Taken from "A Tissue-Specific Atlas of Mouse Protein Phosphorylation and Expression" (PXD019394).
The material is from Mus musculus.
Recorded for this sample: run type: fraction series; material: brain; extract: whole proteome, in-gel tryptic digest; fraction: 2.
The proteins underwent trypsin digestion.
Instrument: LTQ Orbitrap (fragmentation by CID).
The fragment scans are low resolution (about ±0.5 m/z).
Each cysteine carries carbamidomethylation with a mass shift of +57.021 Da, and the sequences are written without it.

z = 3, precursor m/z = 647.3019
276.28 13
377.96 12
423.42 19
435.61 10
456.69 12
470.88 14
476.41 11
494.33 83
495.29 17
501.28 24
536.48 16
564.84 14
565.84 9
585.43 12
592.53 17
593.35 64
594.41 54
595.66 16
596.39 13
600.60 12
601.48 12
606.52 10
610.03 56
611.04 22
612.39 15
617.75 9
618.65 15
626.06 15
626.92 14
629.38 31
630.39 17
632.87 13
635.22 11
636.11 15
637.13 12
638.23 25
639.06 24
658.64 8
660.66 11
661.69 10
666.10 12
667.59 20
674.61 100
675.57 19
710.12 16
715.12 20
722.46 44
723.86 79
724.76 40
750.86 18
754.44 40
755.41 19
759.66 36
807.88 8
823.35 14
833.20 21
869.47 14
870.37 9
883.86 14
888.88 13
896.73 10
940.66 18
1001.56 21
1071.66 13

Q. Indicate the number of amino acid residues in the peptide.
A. A total of 16 residues.

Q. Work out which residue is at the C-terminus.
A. Arginine, symbol R.

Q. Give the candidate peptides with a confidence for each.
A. ILHIDFGDCFEVAM(+15.99)TR (prob. 0.90)

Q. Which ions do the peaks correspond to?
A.
* 276.28 = y2
* 423.42 = y3
* 494.33 = y4
* 495.29 = y4 isotope
* 536.48 = b9++
* 592.53 = b5 or y10-H2O++
* 593.35 = y5
* 601.48 = y10++
* 610.03 = b10++ or y15+++
* 674.61 = b11++
* 715.12 = b12-H2O++
* 722.46 = y6
* 723.86 = b12++
* 759.66 = b13++
* 833.20 = b14++
* 869.47 = y7
* 870.37 = y7 isotope
* 1071.66 = b9

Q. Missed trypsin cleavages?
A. None present.

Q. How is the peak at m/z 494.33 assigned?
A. That's y4 at m/z 494.33, in other words the last 4 residues (AMTR), charge 1+.

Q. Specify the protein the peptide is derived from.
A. Serine/threonine-protein kinase mTOR (Mtor, Q9JLN9), residues 2353 to 2368.

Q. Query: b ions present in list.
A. b9, b11, b12, b13 and b14.